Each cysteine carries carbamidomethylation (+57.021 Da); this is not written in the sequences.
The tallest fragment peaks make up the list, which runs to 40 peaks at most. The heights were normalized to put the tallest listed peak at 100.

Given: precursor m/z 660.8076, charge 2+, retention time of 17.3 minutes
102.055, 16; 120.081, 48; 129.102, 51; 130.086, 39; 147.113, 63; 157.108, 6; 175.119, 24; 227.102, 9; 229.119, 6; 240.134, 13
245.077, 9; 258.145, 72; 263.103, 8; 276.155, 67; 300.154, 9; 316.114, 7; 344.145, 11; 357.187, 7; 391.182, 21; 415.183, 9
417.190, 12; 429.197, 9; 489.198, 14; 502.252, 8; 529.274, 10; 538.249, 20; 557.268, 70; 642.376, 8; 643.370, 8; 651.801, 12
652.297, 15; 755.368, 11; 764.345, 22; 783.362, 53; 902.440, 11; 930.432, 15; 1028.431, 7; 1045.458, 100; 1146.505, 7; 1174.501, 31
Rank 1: RAEAEPEFDEK
How sure: confident
Monoisotopic mass: 1319.5994 Da
Precursor mass error: +1.0 ppm
Protein: Arginine--tRNA ligase (argS, Q1D785)
Location: 201-211
Taxon: Myxococcus xanthus
Measured neutral mass: 1319.601 Da
Residues whose order the peaks leave open: R1-E3, A4-E5, P6-E7
Fragment ions: 102.055 imm E, 120.081 imm F, 129.102 y1-H2O, 130.086 y1-NH3, 147.113 y1, 227.102 internal EP, 245.077 internal DE, 258.145 y2-H2O, 263.103 internal FD, 276.155 y2, 357.187 b3, 391.182 y3, 489.198 internal PEFD, 529.274 a5, 538.249 y4, 557.268 b5, 651.801 p-H2O^2+, 652.297 p-NH3^2+, 755.368 a7, 764.345 y6, 783.362 b7, 902.440 a8, 930.432 b8, 1028.431 b9-NH3, 1045.458 b9, 1146.505 a10, 1174.501 b10

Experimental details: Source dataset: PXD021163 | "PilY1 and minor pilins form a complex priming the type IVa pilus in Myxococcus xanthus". The sample was obtained from Myxococcus xanthus DK 1622. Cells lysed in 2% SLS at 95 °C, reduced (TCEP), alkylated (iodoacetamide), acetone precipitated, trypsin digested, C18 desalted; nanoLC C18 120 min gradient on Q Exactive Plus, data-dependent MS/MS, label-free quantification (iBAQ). Sample conditions: strain: DK1622 derivative. Digestion enzyme: trypsin.